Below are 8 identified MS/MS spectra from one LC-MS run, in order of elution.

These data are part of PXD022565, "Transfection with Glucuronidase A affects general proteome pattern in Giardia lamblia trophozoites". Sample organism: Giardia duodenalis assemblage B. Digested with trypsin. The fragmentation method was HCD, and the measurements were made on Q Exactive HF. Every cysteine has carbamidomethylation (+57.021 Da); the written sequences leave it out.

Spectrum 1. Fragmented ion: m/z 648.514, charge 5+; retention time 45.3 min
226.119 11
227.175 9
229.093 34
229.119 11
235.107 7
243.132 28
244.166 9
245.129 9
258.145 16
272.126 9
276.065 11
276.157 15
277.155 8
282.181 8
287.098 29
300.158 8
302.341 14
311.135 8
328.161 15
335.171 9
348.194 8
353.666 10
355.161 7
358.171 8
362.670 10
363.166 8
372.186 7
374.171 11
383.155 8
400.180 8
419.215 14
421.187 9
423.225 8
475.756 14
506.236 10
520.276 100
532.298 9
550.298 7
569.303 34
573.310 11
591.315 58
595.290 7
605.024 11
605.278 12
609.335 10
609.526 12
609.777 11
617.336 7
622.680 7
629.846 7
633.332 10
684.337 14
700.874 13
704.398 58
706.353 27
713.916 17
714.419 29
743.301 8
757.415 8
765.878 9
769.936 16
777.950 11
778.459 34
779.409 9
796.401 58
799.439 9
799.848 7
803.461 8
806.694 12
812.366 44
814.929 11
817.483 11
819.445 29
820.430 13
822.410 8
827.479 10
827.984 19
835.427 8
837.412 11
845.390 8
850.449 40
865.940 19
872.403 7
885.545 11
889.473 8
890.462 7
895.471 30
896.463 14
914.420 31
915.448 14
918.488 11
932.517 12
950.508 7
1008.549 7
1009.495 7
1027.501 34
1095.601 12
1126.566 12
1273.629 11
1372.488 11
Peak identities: 276.157 is y2 +EK, 423.225 is y3 +F, 520.276 is y4 +P, 591.315 is y5 +A, 704.398 is y6 +I, 803.461 is y7 +V, 918.488 is y8 +D, 358.171 is b3 +NKD, 362.670 is b7++, 837.412 is b8 +L, 419.215 is b8++, 950.508 is b9 +I, 475.756 is b9++, 532.298 is b10++ +L, 822.410 is b15++, 812.366 is b21+++, 845.390 is b22+++ +V, 258.145 is y2-H2O, 573.310 is y5-H2O, 226.119 is b2-NH3, 353.666 is b7-H2O++, 282.181 is internal IAP, 374.171 is internal PFE
Top candidate: NKDGHTALILAACYDHHEICDVIAPFEK as its M+1 isotope
Conf.: highly likely, 90%
Elemental formula: C142H217N39O44S2

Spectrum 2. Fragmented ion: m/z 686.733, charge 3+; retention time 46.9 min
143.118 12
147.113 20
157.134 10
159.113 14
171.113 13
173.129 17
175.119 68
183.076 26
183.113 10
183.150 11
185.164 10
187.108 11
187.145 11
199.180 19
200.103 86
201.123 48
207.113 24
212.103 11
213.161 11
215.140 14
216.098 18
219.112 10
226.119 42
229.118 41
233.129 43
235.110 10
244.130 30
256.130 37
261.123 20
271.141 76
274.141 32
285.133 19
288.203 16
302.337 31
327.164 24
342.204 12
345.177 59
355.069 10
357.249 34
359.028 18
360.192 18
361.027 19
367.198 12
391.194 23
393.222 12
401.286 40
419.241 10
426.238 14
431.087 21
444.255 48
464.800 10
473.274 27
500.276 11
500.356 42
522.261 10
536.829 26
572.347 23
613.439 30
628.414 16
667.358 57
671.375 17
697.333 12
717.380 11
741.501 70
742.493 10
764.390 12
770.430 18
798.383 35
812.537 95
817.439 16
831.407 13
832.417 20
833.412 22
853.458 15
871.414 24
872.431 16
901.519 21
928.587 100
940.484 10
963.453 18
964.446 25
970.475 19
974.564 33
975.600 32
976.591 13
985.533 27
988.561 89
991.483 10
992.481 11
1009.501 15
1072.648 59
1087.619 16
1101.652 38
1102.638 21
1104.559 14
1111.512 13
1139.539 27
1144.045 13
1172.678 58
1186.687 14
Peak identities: 175.119 is y1 +R, 288.203 is y2 +I, 401.286 is y3 +L, 500.356 is y4 +V, 613.439 is y5 +L, 741.501 is y6 +Q, 812.537 is y7 +A, 975.600 is y8 +Y, 1072.648 is y9 +P, 536.829 is y9++, 1186.687 is y10 +N, 671.375 is b6, 985.533 is b9 +VTN, 187.108 is a2
Top candidate: VDKLSQVTNPYAQLVLIR as its M+1 isotope
Conf.: almost certain, 99%
Elemental formula: C93H157N25O27

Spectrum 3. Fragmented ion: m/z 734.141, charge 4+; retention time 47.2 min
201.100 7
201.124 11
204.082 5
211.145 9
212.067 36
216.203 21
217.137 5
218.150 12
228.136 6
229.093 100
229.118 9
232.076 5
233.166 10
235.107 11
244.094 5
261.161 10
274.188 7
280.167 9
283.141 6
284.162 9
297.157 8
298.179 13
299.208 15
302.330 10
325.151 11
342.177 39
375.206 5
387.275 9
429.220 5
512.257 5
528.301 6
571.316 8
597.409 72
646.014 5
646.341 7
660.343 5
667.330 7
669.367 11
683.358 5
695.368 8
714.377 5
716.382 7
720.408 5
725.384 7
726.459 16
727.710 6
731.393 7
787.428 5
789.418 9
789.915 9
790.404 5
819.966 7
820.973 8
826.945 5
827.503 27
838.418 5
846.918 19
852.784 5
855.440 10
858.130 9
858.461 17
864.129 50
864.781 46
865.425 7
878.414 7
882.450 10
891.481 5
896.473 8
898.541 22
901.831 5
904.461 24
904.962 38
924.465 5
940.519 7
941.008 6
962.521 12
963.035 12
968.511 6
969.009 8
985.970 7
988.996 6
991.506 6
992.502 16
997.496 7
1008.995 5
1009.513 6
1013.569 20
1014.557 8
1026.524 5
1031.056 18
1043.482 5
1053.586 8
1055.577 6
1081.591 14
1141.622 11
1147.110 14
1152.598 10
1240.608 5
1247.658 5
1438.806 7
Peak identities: 274.188 is y2 +VR, 387.275 is y3 +L, 597.409 is y5 +PI, 299.208 is y5++, 726.459 is y6 +E, 827.503 is y7 +T, 898.541 is y8 +A, 1013.569 is y9 +D, 1141.622 is y10 +Q, 571.316 is y10++, 1438.806 is y13 +PSL, 962.521 is y17++, 1031.056 is y18++ +H, 1081.591 is y19++ +T, 1147.110 is y20++ +M, 864.129 is y23+++ +PSI, 901.831 is y24+++ +L, 229.093 is b2 +NN, 342.177 is b3 +L, 212.067 is b2-NH3, 325.151 is b3-NH3, 1008.995 is b18-NH3++, 201.100 is a2, 201.124 is internal SI, 211.145 is internal LP, 228.136 is internal NL, 244.094 is internal QD, 280.167 is internal LPS-H2O, 298.179 is internal LPS, 429.220 is internal PSIM, 667.330 is internal PSIMTH
Top candidate: NNLPSIMTHTLRDPSLQDATEPILVR as its M+2 isotope
Conf.: almost certain, 99%
Elemental formula: C126H211N37O41S

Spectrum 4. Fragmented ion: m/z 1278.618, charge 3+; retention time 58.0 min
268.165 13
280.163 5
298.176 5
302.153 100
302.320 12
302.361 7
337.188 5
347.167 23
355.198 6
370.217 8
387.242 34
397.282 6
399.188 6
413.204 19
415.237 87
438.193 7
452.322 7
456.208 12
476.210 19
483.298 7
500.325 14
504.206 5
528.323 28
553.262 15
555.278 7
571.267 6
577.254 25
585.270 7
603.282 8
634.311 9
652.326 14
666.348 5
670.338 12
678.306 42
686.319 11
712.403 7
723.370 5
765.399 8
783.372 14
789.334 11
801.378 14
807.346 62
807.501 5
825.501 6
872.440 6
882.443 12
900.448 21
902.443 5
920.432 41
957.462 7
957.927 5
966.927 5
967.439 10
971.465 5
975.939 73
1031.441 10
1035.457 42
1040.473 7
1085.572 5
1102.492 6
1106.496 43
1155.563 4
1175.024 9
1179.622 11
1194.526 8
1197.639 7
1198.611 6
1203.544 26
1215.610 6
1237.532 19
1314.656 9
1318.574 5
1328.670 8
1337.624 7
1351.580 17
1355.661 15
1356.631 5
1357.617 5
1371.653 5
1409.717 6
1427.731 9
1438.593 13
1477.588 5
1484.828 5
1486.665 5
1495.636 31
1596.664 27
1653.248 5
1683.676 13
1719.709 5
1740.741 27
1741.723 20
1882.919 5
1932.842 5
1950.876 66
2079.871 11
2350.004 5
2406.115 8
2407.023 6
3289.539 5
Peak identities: 347.167 is y3 +DGR, 476.210 is y4 +E, 577.254 is y5 +T, 678.306 is y6 +T, 807.346 is y7 +E, 920.432 is y8 +I, 1035.457 is y9 +D, 1106.496 is y10 +A, 1237.532 is y11 +M, 1351.580 is y12 +N, 1438.593 is y13 +S, 1495.636 is y14 +G, 1596.664 is y15 +T, 1740.741 is y17 +GS, 1950.876 is y19 +PL, 975.939 is y19++, 1040.473 is y20++ +E, 1175.024 is y23++ +PTA, 2406.115 is y24 +G, 1203.544 is y24++, 1318.574 is y26++ +MV, 1653.248 is y33++, 302.153 is b3 +GML, 415.237 is b4 +I, 528.323 is b5 +I, 825.501 is b8 +PTV, 1197.639 is b12, 789.334 is y7-H2O, 1932.842 is y19-H2O, 966.927 is y19-H2O++, 967.439 is y19-NH3++, 1031.441 is y20-H2O++, 1194.526 is y24-H2O++, 1179.622 is b12-H2O, 387.242 is a4, 500.325 is a5, 268.165 is internal PLG, 280.163 is internal PTV-H2O, 298.176 is internal PTV, 355.198 is internal VGPT, 399.188 is internal PTAE, 413.204 is internal PTVD
Top candidate: GMLIIPTVDGTVMVGPTAEPLGSTGSNMADIETTEDGR as its M+1 isotope
Conf.: almost certain, 99%
Elemental formula: C160H266N42O60S3

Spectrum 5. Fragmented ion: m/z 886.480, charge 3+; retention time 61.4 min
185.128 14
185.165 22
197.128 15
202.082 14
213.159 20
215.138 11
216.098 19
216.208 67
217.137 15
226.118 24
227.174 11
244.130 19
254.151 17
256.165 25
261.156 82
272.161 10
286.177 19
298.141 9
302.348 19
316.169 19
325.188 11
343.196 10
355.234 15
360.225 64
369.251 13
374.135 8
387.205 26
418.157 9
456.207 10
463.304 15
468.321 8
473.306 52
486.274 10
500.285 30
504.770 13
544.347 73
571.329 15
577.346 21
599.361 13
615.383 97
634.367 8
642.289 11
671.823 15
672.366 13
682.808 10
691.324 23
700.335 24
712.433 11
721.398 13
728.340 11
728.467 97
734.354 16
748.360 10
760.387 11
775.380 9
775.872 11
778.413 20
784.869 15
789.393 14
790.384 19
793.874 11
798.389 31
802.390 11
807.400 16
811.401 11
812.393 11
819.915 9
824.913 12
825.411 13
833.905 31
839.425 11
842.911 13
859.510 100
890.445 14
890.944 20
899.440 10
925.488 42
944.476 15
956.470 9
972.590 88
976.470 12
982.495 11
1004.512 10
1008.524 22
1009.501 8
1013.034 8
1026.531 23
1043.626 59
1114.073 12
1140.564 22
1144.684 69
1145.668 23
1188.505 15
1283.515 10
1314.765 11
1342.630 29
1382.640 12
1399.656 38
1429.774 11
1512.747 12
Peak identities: 261.156 is y2 +NK, 360.225 is y3 +V, 473.306 is y4 +I, 544.347 is y5 +A, 615.383 is y6 +A, 728.467 is y7 +I, 859.510 is y8 +M, 972.590 is y9 +L, 1043.626 is y10 +A, 1144.684 is y11 +T, 213.159 is b2 +VL, 463.304 is b4 +LH, 577.346 is b5 +N, 634.367 is b6 +G, 721.398 is b7 +S, 778.413 is b8 +G, 925.488 is b9 +F, 1026.531 is b10 +T, 1342.630 is b13 +NSD, 671.823 is b13++, 1399.656 is b14 +G, 700.335 is b14++, 1512.747 is b15 +L, 807.400 is b16++ +T, 842.911 is b17++ +A, 244.130 is y2-NH3, 343.196 is y3-NH3, 1008.524 is b10-H2O, 1009.501 is b10-NH3, 504.770 is b10-H2O++, 1382.640 is b14-NH3, 691.324 is b14-H2O++, 748.360 is b15-NH3++, 798.389 is b16-H2O++, 833.905 is b17-H2O++, 890.445 is b18-H2O++, 890.944 is b18-NH3++, 956.470 is b19-NH3++, 185.165 is a2, 185.128 is internal AL, 197.128 is internal LT-H2O, 202.082 is internal NS, 215.138 is internal LT, 216.098 is internal TN, 227.174 is internal LL, 254.151 is internal GLT-H2O, 256.165 is internal IAA, 272.161 is internal GLT, 286.177 is internal LTA, 316.169 is internal ALM, 355.234 is internal AAIV, 369.251 is internal IAAI, 387.205 is internal MIAA, 418.157 is internal TNSD
Top candidate: VLLHNGSGFTNSDGLTALMIAAIVNK as its M+1 isotope
Conf.: almost certain, 99%
Elemental formula: C117H194N32O36S

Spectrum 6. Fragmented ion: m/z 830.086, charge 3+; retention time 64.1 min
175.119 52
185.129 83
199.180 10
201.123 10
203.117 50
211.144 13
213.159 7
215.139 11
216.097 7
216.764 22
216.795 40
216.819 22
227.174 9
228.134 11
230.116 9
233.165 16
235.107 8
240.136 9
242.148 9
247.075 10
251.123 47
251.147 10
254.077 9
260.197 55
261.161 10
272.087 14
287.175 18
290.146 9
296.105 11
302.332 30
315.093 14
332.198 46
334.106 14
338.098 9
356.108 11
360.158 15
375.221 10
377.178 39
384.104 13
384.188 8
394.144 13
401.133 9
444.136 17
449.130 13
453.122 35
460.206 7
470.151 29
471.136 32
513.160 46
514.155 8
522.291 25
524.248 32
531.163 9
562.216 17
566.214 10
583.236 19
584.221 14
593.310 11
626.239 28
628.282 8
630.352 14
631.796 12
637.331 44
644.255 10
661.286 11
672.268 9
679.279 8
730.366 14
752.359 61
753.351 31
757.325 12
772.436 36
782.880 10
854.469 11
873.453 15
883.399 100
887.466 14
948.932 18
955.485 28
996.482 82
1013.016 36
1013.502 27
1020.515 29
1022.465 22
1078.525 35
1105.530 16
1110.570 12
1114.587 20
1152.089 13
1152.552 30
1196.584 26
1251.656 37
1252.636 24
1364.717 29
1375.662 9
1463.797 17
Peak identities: 260.197 is y2 +LK, 375.221 is y3 +D, 522.291 is y4 +F, 772.436 is y6 +HI, 887.466 is y7 +D, 1114.587 is y9 +NI, 1251.656 is y10 +H, 1364.717 is y11 +L, 1463.797 is y12 +V, 854.469 is y14++ +ML, 955.485 is y16++ +SD, 1013.016 is y17++ +D, 1078.525 is y18++ +M, 185.129 is b2 +AL, 332.198 is b3 +F, 1105.530 is b19-H2O++, 334.106 is internal MDS, 360.158 is internal DML, 394.144 is internal FMD, 449.130 is internal MDSD
Top candidate: ALFMDSDMLVLHNIDHIFDLK as its M+1 isotope
Conf.: almost certain, 99%
Elemental formula: C113H175N27O32S2

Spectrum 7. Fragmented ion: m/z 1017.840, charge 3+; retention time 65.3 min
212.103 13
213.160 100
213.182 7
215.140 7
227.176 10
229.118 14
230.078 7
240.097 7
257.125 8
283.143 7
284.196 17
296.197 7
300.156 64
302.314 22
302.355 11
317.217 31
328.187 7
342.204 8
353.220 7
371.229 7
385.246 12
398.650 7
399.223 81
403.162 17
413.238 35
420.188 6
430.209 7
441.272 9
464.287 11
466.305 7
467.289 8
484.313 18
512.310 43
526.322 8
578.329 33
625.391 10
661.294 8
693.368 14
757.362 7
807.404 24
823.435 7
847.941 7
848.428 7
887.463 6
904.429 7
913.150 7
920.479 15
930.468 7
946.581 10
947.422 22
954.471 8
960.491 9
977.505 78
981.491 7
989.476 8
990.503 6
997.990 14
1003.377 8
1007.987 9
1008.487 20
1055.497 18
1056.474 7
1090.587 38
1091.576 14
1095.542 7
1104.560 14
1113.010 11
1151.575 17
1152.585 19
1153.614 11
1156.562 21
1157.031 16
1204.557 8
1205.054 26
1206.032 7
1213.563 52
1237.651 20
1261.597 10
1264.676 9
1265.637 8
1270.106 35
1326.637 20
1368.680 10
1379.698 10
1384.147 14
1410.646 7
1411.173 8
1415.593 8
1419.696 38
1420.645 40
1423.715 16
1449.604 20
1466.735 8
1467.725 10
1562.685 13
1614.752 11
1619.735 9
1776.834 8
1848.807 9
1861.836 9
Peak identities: 317.217 is y3 +LGK, 464.287 is y4 +F, 578.329 is y5 +N, 693.368 is y6 +D, 807.404 is y7 +N, 920.479 is y8 +L, 977.505 is y9 +G, 1090.587 is y10 +I, 1237.651 is y11 +F, 1423.715 is y12 +W, 847.941 is y14++ +RD, 997.990 is y16++ +NW, 1055.497 is y17++ +D, 1113.010 is y18++ +D, 1156.562 is y19++ +S, 1213.563 is y20++ +N, 1270.106 is y21++ +I, 1326.637 is y22++ +L, 1384.147 is y23++ +D, 1419.696 is y24++ +A, 213.160 is b2 +VI, 284.196 is b3 +A, 399.223 is b4 +D, 512.310 is b5 +L, 625.391 is b6 +I, 960.491 is y9-NH3, 989.476 is y16-NH3++, 1204.557 is y20-H2O++, 1205.054 is y20-NH3++, 1261.597 is y21-NH3++, 1410.646 is y24-H2O++, 1411.173 is y24-NH3++, 1467.725 is y25-NH3++, 371.229 is a4, 484.313 is a5, 227.176 is internal LI, 229.118 is internal DL, 230.078 is internal DN, 300.156 is internal IAD, 342.204 is internal DLI, 413.238 is internal IADL
Top candidate: VIADLINSDDNWRDWFIGLNDNFLGK as its M+1 isotope
Conf.: almost certain, 99%
Elemental formula: C139H204N36O42

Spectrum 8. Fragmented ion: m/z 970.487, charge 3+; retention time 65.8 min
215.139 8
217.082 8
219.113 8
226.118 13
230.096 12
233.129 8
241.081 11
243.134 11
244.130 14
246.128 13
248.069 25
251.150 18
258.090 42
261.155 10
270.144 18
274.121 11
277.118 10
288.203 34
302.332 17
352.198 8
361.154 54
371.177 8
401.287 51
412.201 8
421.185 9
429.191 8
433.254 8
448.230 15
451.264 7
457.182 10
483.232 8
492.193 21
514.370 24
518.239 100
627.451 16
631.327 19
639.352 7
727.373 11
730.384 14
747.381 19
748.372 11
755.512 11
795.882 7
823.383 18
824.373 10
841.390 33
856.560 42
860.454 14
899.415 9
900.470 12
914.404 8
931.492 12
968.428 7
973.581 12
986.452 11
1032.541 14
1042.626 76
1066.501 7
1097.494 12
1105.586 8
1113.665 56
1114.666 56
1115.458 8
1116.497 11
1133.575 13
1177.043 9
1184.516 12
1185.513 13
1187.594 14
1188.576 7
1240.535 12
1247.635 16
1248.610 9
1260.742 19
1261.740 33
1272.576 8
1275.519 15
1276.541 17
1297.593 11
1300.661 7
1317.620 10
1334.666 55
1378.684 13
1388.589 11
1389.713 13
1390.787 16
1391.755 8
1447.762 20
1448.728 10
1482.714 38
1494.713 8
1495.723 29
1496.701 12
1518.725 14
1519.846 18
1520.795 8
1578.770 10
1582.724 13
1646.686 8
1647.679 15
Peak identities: 288.203 is y2 +LR, 401.287 is y3 +L, 514.370 is y4 +L, 627.451 is y5 +L, 755.512 is y6 +Q, 856.560 is y7 +T, 1042.626 is y9 +AD, 1113.665 is y10 +A, 1260.742 is y11 +F, 251.150 is b2 +IH, 352.198 is b3 +T, 451.264 is b4 +V, 727.373 is b6 +FE, 899.415 is b8 +DG, 986.452 is b9 +S, 1275.519 is b11 +EC, 1388.589 is b12 +I, 1646.686 is b14 +EE, 968.428 is b17++ +FAA, 433.254 is b4-H2O, 1097.494 is b10-H2O, 1114.666 is y10 M+1, 1261.740 is y11 M+1, 1647.679 is b14 M+1
Top candidate: IHTVFEDGSECIEEFAADTQLLLLR as its M+3 isotope
Conf.: almost certain, 99%
Elemental formula: C128H200N32O43S
Protein match: Protein DPCD (QR46_1350, A0A132NX25)
Organism: Giardia duodenalis